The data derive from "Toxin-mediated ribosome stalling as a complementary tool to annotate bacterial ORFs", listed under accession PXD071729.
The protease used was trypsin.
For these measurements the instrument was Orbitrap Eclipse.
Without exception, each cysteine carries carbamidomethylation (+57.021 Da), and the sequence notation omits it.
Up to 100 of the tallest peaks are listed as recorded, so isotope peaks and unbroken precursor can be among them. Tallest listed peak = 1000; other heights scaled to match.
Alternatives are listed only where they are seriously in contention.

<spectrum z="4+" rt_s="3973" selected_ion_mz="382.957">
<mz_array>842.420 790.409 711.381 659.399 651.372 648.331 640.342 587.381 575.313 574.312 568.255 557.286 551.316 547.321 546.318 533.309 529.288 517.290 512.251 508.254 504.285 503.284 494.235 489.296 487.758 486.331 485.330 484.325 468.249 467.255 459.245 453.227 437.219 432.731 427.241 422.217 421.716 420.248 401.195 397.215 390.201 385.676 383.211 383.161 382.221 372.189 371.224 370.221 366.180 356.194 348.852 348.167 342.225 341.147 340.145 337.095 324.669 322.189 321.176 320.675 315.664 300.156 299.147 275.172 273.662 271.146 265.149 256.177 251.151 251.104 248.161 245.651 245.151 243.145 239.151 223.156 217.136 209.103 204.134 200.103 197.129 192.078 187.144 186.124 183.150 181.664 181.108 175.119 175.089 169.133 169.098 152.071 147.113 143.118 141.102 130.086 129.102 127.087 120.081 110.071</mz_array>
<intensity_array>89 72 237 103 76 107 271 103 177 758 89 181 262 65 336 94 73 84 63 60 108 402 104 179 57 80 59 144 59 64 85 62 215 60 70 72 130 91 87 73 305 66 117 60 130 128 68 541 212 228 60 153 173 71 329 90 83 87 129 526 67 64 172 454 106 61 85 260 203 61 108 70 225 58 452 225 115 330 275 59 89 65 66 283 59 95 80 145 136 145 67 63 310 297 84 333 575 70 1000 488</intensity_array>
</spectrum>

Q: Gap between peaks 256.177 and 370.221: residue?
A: The gap equals 114.044 and corresponds to asparagine (N), which has a residue mass of 114.043.

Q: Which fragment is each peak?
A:
147.113 y1
204.134 y2
275.172 y3
390.201 y4
503.284 y5
640.342 y6
320.675 y6++
711.381 y7
356.194 y7++
842.420 y8
421.716 y8++
256.177 b2
370.221 b3
517.290 b4
574.312 b5
129.102 y1-H2O
130.086 y1-NH3
186.124 y2-H2O
372.189 y4-H2O
239.151 b2-NH3
120.081 b2-NH3++
557.286 b5-NH3
342.225 a3
489.296 a4
546.318 a5
181.108 int AH-CO
209.103 int AH
223.156 int HI-CO
251.151 int HI
300.156 int IDA
322.189 int AHI
340.145 int MAH
366.180 int HID
437.219 int AHID
453.227 int IMAH
110.071 imm H
321.176 y6++ M+1
341.147 int MAH M+1
371.224 b3 M+1
422.217 y8++ M+1
504.285 y5 M+1
547.321 a5 M+1
575.313 b5 M+1

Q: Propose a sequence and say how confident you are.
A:
  VRNFGIMAHIDAGK 0.99

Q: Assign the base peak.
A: m/z 120.081 is b2-NH3++: the first 2 residues (VR), charge 2+ after loss of ammonia.

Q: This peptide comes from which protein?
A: Elongation factor G (fusA, P9WNM7), residues 13 to 26.

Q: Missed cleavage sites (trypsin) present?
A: No cut occurred after R2, so the count is 1.